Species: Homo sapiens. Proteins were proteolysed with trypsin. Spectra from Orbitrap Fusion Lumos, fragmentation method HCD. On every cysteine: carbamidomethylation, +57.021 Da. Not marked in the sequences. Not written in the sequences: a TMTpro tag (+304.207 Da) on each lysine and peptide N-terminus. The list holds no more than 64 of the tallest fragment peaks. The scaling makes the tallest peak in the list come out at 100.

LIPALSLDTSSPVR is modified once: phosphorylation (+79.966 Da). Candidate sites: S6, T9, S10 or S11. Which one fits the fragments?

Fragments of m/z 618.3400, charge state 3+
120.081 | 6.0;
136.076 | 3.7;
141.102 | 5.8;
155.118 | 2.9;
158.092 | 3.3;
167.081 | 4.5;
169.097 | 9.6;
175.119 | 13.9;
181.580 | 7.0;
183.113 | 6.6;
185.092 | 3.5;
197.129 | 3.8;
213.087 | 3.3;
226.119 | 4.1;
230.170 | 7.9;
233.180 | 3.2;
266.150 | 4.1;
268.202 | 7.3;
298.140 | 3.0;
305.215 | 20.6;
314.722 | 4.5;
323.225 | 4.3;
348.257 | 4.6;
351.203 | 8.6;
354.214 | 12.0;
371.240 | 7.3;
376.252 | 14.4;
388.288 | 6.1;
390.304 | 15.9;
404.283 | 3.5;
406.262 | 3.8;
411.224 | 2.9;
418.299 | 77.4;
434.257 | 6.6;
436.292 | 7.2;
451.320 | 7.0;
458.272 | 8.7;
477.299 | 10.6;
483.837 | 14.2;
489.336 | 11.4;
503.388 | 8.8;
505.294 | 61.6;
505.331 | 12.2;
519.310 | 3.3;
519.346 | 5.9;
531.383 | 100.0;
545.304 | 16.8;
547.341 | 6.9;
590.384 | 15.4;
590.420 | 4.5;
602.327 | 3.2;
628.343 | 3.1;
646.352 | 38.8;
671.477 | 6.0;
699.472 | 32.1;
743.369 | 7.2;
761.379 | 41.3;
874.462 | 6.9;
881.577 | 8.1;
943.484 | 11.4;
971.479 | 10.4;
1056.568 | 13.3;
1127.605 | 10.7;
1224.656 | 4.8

The modification lies on S6, hence LIPALS[Phospho]LDTSSPVR. y(6) at 646.352, y(7) at 761.379 and y(8) at 874.462 will fit S6 but will not fit T9. Putting the modification on S6 matches y(5) at 545.304, y(6) at 646.352 and y(7) at 761.379; putting it on S10 does not. S6 accounts for y(5) at 545.304, y(6) at 646.352 and y(7) at 761.379, which S11 cannot do.

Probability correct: 99%
Ion assignments:
175.119: y(1)
371.240: y(3)
458.272: y(4)
545.304: y(5)
646.352: y(6)
761.379: y(7)
874.462: y(8)
418.299: b(1)
531.383: b(2)
699.472: b(4)
158.092: y(1)-NH3
354.214: y(3)-NH3
628.343: y(6)-H2O
743.369: y(7)-H2O
943.484: y(9)-H3PO4
1056.568: y(10)-H3PO4
1127.605: y(11)-H3PO4
1224.656: y(12)-H3PO4
881.577: b(6)-H3PO4
390.304: a(1)
503.388: a(2)
671.477: a(4)
141.102: internal PA-CO
167.081: internal SP-H2O
169.097: internal PA
185.092: internal SP
197.129: internal PV
305.215: cleaved tag